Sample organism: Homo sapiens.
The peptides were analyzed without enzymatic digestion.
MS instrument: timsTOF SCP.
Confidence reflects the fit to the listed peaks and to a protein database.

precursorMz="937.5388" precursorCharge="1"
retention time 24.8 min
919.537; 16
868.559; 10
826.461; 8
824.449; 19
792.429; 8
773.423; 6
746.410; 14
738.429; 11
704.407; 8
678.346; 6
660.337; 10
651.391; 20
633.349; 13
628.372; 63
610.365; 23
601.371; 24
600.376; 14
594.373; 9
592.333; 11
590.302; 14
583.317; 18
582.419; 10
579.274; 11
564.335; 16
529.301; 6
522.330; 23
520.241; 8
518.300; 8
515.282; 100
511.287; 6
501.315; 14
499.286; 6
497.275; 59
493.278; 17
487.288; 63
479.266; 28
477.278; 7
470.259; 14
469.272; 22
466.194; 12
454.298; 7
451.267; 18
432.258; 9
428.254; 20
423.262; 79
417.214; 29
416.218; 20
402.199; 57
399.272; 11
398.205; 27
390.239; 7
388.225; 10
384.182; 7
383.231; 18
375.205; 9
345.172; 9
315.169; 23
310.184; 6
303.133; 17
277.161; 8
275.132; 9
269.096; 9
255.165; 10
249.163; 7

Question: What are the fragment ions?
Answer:
310.184 y2 +YK
423.262 y3 +L
522.330 y4 +V
824.449 y8
345.172 b4
416.218 b5 +A
515.282 b6 +V
628.372 b7 +L
633.349 y6-NH3
398.205 b5-H2O
497.275 b6-H2O
610.365 b7-H2O
773.423 b8-H2O
388.225 a5
487.288 a6
600.376 a7
919.537 prec-H2O
303.133 internal-SSGA
315.169 internal-SGAV

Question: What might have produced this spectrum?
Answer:
1. LSSGAVLYK (0.95)

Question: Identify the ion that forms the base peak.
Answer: m/z 515.282 is b6: the first 6 residues (LSSGAV), charge 1+.

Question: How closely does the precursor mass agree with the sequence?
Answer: Compared with the calculated m/z (937.5353), the error amounts to +3.7 ppm.